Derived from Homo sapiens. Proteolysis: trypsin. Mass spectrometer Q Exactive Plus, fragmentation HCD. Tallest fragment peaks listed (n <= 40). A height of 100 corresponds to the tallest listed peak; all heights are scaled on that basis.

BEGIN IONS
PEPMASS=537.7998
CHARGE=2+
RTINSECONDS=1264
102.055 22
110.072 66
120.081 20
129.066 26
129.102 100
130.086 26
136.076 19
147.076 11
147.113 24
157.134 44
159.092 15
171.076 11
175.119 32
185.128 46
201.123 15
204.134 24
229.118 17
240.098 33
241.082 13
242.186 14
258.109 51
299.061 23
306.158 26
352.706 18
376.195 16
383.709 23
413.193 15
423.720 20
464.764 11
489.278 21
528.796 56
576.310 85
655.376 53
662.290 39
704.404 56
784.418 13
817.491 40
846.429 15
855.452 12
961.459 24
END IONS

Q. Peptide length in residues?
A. Length: 9 residues.

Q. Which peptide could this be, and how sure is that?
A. EQIKSLNSR 99%

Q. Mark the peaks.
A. 102.06: a1, 175.12: y1, 240.10: b2-H2O, 241.08: b2-NH3, 258.11: b2, 352.71: y6²⁺, 376.20: y3, 464.76: y8-NH3²⁺, 489.28: y4, 528.80: p-H2O²⁺, 576.31: y5, 704.40: y6, 817.49: y7

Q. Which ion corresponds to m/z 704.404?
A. The peak at m/z 704.404 comes from y6, that is, the last 6 residues (KSLNSR), charge 1+.